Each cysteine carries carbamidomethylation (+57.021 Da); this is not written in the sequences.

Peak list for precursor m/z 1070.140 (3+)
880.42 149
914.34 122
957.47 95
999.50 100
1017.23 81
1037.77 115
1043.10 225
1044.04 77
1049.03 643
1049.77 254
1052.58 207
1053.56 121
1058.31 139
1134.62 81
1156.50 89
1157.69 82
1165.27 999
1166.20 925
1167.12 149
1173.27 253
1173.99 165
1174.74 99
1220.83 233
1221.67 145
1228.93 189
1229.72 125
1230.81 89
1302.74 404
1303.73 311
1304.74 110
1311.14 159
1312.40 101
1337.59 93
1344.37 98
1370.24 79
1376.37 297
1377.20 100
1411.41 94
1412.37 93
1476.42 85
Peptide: CPEAM[+15.9949]FQPSFLGMESSGIHETTYNSIMK
Certainty: 60%
Competing matches: CPEAM[+15.9949]FQPSFLGMESSGLHETTYNSIMK, probability 25%
Mass alone cannot separate the I and L versions.
Fragment assignments under the best match:
ion	m/z
y21(2+)	1165.27
y23(2+)	1302.74
y24(2+)	1376.37
y22(2+)	1228.93
b7	880.42
y16(2+)	914.34
y18(2+)	999.50
y8	957.47
y26(2+)	1476.42

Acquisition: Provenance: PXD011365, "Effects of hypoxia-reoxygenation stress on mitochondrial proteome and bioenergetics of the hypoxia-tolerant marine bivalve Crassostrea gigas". The sample was taken from Magallana gigas. Recorded for this sample: material: gill mitochondria; extract: phosphoprotein-enriched mitochondrial proteins. The proteins had been digested by trypsin. Fragment tolerance: 0.5 m/z.